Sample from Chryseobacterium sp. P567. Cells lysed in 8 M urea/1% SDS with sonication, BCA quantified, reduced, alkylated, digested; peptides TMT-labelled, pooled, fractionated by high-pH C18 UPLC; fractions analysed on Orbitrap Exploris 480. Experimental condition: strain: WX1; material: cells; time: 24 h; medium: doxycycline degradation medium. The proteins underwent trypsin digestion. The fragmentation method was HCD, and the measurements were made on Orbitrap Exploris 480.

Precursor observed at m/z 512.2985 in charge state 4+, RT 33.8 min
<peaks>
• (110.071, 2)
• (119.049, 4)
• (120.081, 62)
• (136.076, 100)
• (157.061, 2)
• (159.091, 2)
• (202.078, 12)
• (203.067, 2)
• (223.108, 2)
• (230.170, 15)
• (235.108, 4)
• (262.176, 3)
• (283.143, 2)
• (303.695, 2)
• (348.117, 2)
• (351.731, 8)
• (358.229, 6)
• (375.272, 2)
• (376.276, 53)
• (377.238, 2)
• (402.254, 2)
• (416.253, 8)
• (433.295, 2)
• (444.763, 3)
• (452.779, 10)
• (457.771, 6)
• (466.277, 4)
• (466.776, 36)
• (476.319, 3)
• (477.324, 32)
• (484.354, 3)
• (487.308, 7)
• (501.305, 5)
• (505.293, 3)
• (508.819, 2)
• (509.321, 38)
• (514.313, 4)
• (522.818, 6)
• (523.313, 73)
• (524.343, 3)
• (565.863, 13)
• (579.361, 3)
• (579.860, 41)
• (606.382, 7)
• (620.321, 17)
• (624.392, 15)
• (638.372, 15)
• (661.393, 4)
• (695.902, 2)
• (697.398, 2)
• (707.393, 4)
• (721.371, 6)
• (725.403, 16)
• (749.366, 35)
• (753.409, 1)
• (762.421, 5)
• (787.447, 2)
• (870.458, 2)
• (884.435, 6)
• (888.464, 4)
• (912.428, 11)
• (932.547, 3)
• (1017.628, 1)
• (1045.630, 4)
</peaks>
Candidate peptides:
#1 [+229.1629]-K[+229.1629]DETLIYSDFK[+229.1629] | 99%
PTMs: a TMT 6/10/11-plex tag on the N-terminus, a TMT 6/10/11-plex tag on K1 and a TMT 6/10/11-plex tag on K11
Theoretical neutral mass: 2045.1653 Da
Explained intensity: 54%
Bond coverage: 9 of 10
What each peak is:
376.276	y1
262.176	y2^2+
638.372	y3
725.403	y4
888.464	y5
351.731	b2^2+
416.253	b3^2+
932.547	b4
466.776	b4^2+
1045.630	b5
579.860	b6^2+
661.393	b7^2+
762.421	b9^2+
707.393	y4-H2O
870.458	y5-H2O
721.371	y10-H2O^2+
457.771	b4-H2O^2+
514.313	b5-H2O^2+
695.902	b8-H2O^2+
753.409	b9-H2O^2+
1017.628	a5
203.067	internal SD
120.081	Imm-F
136.076	Imm-Y
230.170	intact tag